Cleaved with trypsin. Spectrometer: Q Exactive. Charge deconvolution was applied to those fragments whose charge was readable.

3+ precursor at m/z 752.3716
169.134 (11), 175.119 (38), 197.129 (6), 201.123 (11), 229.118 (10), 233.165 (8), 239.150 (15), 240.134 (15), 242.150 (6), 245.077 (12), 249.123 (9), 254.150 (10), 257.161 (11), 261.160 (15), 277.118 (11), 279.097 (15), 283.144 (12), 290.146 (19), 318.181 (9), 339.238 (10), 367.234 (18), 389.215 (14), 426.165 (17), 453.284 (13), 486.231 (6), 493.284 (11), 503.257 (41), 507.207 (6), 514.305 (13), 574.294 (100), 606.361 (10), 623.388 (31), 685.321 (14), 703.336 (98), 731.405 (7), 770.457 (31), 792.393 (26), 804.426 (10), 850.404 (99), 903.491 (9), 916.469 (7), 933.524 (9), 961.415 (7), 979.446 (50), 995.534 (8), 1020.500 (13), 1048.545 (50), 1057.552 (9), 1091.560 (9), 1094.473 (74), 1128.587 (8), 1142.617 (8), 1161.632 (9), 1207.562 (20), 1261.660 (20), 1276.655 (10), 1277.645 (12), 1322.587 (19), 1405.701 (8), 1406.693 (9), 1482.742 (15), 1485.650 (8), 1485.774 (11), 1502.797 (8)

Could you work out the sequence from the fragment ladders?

The precursor ion (m/z 752.3716, charge 3+) has a neutral mass of 2254.093 Da.

y ions read from the C-terminal end; the starting point is water plus a proton (19.018):
y1 175.119: +156.101 = R
y2 290.146: +115.027 = D
y3 389.215: +99.069 = V
y4 503.257: +114.042 = N
y5 574.294: +71.037 = A
y6 703.336: +129.042 = E
y7 850.404: +147.068 = F
y8 979.446: +129.042 = E
y9 1094.473: +115.027 = D
y10 1207.562: +113.089 = L/I
y11 1322.587: +115.025 = D
y12 1485.650: +163.063 = Y
Taking the last y ion from MH+ leaves 769.45 = a gap that this step does not resolve

b ladder (N-terminus first), start = proton (1.007):
b2 257.161: +256.154 = perhaps K + Q (order unknown)
b4 453.284: +196.123 = perhaps P + V (order unknown)
b6 623.388: +170.104 = perhaps A + V, or G + L/I (order unknown)
b7 770.457: +147.069 = F
b8 933.524: +163.067 = Y
b9 1048.545: +115.021 = D
b10 1161.632: +113.087 = L/I
b11 1276.655: +115.023 = D
b12 1405.701: +129.046 = E

Reading, N- to C-terminus: <gap 256.154><gap 196.123><gap 170.104>FYDLDEFEANVDR (unresolved stretches are given as masses). I and L are not distinguished.

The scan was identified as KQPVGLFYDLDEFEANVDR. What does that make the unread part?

- KQ: calculated 256.154, observed 256.154
- PV: calculated 196.121, observed 196.123
- GL: calculated 170.106, observed 170.104
Its calculated mass is 2254.091 Da, and the precursor gives 2254.093.

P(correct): 0.99
Fragment matches:
ion	m/z
y1	175.119
y2	290.146
y3	389.215
y4	503.257
y5	574.294
y6	703.336
y7	850.404
y8	979.446
y9	1094.473
y10	1207.562
y11	1322.587
y12	1485.650
b2	257.161
b4	453.284
b6	623.388
b7	770.457
b8	933.524
b9	1048.545
b10	1161.632
b11	1276.655
b12	1405.701
y4-17	486.231
y6-18	685.321
b2-18	239.150
b2-17	240.134
b6-17	606.361
PV-28 internal	169.134
PV internal	197.129
DL-28 internal	201.123
DL internal	229.118
LF-28 internal	233.165
DE internal	245.077
EF-28 internal	249.123
PVG internal	254.150
LF internal	261.160
EF internal	277.118
YD internal	279.097
GLF internal	318.181
PVGL internal	367.234
FYD internal	426.165
YDLD internal	507.207
PVGLF internal	514.305
b12 13C	1406.693